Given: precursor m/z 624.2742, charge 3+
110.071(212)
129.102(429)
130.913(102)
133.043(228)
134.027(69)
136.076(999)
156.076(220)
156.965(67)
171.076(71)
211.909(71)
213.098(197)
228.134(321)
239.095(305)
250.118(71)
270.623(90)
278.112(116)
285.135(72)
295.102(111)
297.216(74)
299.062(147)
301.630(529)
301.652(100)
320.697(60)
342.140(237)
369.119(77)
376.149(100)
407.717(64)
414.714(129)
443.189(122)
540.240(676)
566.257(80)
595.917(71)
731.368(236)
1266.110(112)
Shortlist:
- INYKPDYC[Carbamidomethyl]YNPTEGH (confidence 0.99)
Modified residues: carbamidomethylation on C8
Precursor error: +0.8 ppm
Matched intensity: 58%
Cleavages seen: 7 of 14
Protein match: Pentraxin family member (LOC108699321, A0A1L8FBB8)
Location: 224-238
Protein's organism: Xenopus laevis
Observed mass: 1869.801 Da
Order not shown by the fragments: I1-N2, Y3-D6, Y7-N10
Annotation: {"imm(H)": 110.071, "imm(C(cam))": 133.043, "imm(Y)": 136.076, "y1": 156.076, "y2": 213.098, "b2": 228.134, "internal-NY-CO": 250.118, "y5^2": 270.623, "internal-NY": 278.112, "y3": 342.140, "internal-PDY": 376.149, "y4": 443.189, "y5": 540.240, "b6": 731.368}

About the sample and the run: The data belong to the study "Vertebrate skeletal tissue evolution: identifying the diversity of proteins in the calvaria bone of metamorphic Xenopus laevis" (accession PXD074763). Source species: Xenopus laevis. Conditions of this sample: material: calvaria bone (frontoparietal); time: stage NF60 (metamorphic tadpole). Digestion: trypsin. Measured on Q Exactive HF-X. Fragment m/z values are singly charged equivalents where a charge could be assigned, and as recorded otherwise.